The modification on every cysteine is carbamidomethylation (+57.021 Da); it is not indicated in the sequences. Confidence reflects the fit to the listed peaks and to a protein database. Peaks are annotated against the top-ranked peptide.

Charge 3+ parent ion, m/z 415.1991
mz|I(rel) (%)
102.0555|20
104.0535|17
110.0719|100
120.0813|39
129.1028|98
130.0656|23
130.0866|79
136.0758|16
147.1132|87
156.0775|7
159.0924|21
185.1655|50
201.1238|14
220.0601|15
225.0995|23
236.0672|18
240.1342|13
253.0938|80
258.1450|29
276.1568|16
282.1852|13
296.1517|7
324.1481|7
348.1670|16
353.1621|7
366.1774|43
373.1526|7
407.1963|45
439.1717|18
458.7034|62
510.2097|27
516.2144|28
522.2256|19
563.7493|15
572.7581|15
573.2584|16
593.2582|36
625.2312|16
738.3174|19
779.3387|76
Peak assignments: 147.1132 y1 +K | 276.1568 y2 +E | 407.1963 y3 +M | 522.2256 y4 +D | 593.2582 y5 +A | 779.3387 y6 +W | 458.7034 y7^2 +H | 516.2144 y8^2 +D | 572.7581 y9^2 +L | 129.1028 y1-H2O | 130.0866 y1-NH3 | 258.1450 y2-H2O | 130.0656 y2-NH3^2 | 563.7493 y9-H2O^2 | 185.1655 a2 | 225.0995 internal-DH-CO | 253.0938 internal-DH | 296.1517 internal-HW-CO | 324.1481 internal-HW | 366.1774 internal-LDH | 373.1526 internal-WAD | 439.1717 internal-DHW | 510.2097 internal-DHWA | 102.0555 imm. E | 104.0535 imm. M | 110.0719 imm. H | 159.0924 imm. W | 573.2584 y9^2 iso1
Possible peptides:
1. VLDHWADMEK 99%
PTMs: none | Molecular formula: C55H82N14O17S | Calculated monoisotopic mass: 1242.5703 Da | Bond coverage: 9 of 9 | Measured neutral mass: 1242.575 Da | Order not shown by the fragments: none

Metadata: Sampled organism(s): Homo sapiens. Recorded for this sample: method: Q Exactive, LC-MS/MS. Fragmented by HCD.